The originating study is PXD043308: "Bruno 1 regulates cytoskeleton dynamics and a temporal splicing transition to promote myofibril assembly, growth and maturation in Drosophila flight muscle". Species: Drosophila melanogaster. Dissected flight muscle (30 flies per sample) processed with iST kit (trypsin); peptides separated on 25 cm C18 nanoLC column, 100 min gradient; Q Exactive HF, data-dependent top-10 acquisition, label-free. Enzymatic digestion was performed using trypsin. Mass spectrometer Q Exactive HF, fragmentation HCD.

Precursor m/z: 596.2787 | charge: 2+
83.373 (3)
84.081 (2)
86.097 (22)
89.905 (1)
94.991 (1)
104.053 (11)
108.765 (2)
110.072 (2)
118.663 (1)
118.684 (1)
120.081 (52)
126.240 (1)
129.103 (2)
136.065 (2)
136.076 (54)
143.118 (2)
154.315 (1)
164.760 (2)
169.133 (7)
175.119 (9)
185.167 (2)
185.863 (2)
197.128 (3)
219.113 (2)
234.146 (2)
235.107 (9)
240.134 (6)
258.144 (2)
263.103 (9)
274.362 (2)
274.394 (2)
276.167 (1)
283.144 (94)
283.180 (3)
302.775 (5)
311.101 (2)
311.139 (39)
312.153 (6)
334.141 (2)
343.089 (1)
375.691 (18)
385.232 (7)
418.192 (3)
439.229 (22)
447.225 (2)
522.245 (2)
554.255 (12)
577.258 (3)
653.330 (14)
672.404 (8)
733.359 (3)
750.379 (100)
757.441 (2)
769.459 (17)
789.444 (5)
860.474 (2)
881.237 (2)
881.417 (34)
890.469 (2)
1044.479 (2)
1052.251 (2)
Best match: FYMPVDYTR - almost certain
PTMs: none | Molecular formula: C56H78N12O15S | Precursor mass error: -0.2 ppm | Intensity explained: 76% | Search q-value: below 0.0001 | Measured neutral mass: 1190.543 Da | Residues whose order the peaks leave open: none
Fragment matches:
| m/z | ion |
|---|---|
| 175.119 | y1 |
| 276.167 | y2 |
| 439.229 | y3 |
| 554.255 | y4 |
| 653.330 | y5 |
| 750.379 | y6 |
| 375.691 | y6++ |
| 881.417 | y7 |
| 1044.479 | y8 |
| 311.139 | b2 |
| 733.359 | y6-NH3 |
| 283.144 | a2 |
| 169.133 | internal PV-CO |
| 197.128 | internal PV |
| 312.153 | internal PVD |
| 104.053 | imm. M |
| 120.081 | imm. F |
| 136.076 | imm. Y |